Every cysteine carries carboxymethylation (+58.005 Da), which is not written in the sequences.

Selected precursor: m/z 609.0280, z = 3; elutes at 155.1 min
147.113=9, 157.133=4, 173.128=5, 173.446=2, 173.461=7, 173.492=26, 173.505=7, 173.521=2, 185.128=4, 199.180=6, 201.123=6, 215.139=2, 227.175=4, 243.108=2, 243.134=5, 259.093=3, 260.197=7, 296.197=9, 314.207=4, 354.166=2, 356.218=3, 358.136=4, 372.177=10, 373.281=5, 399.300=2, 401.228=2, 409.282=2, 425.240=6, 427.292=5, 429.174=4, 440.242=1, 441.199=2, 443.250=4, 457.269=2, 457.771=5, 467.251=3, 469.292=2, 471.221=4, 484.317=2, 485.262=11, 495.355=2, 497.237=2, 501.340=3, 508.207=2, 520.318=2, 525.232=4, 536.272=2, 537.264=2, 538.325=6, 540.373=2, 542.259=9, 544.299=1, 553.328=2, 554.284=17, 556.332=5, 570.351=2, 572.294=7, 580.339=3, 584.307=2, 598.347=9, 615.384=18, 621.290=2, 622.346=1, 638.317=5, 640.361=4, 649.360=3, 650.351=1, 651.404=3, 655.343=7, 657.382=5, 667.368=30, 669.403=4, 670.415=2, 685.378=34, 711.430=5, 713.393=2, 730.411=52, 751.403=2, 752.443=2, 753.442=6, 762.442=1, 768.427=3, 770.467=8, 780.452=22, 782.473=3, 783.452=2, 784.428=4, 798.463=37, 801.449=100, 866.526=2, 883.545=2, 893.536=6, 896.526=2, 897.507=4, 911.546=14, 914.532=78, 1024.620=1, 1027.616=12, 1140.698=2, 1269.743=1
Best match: LSLLEELILADNQLLK
Estimated confidence: 0.99
Modifications: none
Chemical formula: C83H145N19O26
Monoisotopic mass: 1824.0608 Da
Residues the ladder does not order: L1-S2
Ions assigned: 147.113: y(1) +K, 260.197: y(2) +L, 373.281: y(3) +L, 501.340: y(4) +Q, 615.384: y(5) +N, 730.411: y(6) +D, 801.449: y(7) +A, 401.228: y(7)²⁺, 914.532: y(8) +L, 457.771: y(8)²⁺, 1027.616: y(9) +I, 1140.698: y(10) +L, 1269.743: y(11) +E, 201.123: b(2) +LS, 314.207: b(3) +L, 427.292: b(4) +L, 556.332: b(5) +E, 685.378: b(6) +E, 798.463: b(7) +L, 911.546: b(8) +I, 1024.620: b(9) +L, 484.317: y(4)-NH3, 784.428: y(7)-NH3, 896.526: y(8)-H2O, 897.507: y(8)-NH3, 296.197: b(3)-H2O, 409.282: b(4)-H2O, 538.325: b(5)-H2O, 667.368: b(6)-H2O, 780.452: b(7)-H2O, 893.536: b(8)-H2O, 173.128: a(2), 399.300: a(4), 657.382: a(6), 770.467: a(7), 883.545: a(8), 157.133: int LA-CO, 185.128: int LA, 199.180: int LL-CO, 215.139: int LE-CO, 227.175: int LL, 243.108: int NQ, 243.134: int LE, 259.093: int EE, 354.166: int LEE-H2O, 356.218: int LLE, 358.136: int DNQ, 372.177: int LEE, 429.174: int ADNQ, 443.250: int SLLE, 471.221: int DNQL, 485.262: int LLEE

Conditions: The biological source of the sample is Sus scrofa. Vocal fold dECM made by NaCl lysis, nuclease and isopropanol washes, then cryomilling. Lysates run as a single stacking gel band, reduced with DTT, alkylated with iodoacetic acid, trypsin digested. Nano-LC C18 3 h gradient, Orbitrap Fusion, HCD top speed. The sample: material: small intestinal submucosa; treatment: decellularized (commercial). Protease used: trypsin. The peptides were measured on Orbitrap Fusion.